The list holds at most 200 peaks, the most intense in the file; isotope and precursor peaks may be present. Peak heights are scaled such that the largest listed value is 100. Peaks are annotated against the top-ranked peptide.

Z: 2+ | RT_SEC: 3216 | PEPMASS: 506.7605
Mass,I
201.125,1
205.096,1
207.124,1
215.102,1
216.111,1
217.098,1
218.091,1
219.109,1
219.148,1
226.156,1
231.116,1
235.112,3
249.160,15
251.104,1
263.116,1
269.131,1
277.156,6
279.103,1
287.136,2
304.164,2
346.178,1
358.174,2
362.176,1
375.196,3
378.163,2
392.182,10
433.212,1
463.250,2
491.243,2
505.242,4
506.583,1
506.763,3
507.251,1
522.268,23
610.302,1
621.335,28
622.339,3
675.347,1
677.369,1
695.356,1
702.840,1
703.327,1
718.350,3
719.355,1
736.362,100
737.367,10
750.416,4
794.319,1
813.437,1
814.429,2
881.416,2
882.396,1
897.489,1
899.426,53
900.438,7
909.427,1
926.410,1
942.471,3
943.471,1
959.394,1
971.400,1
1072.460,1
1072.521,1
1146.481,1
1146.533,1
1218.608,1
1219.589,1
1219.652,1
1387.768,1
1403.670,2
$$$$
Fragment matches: 304.164 is y2 +ER, 375.196 is y3 +A, 522.268 is y4 +F, 621.335 is y5 +V, 736.362 is y6 +D, 899.426 is y7 +Y, 277.156 is b2 +IY, 392.182 is b3 +D, 287.136 is y2-NH3, 358.174 is y3-NH3, 718.350 is y6-H2O, 881.416 is y7-H2O, 882.396 is y7-NH3, 249.160 is a2, 215.102 is internal DV, 378.163 is internal YDV, 433.212 is internal DVFA, 622.339 is y5 iso1, 719.355 is y6-H2O iso1, 737.367 is y6 iso1
Peptide call: IYDVFAER, probability 0.99
Error: +3.8 ppm | Explained intensity: 82% | Protein match: Alpha-galactosidase (LOC110529695, A0A060X3E5) | Protein's organism: Oncorhynchus mykiss | Stretches of unproven order: E7-R8

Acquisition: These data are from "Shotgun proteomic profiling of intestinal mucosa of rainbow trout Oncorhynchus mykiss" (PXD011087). The sample derives from Oncorhynchus mykiss. Sample details: material: posterior intestinal mucosa; treatment: Yersinia ruckeri biotype 1 (CSF007-82) bath exposure; time: 3 days post exposure; extract: FASP tryptic digest. Protease used: trypsin. Spectra were acquired on TripleTOF 5600.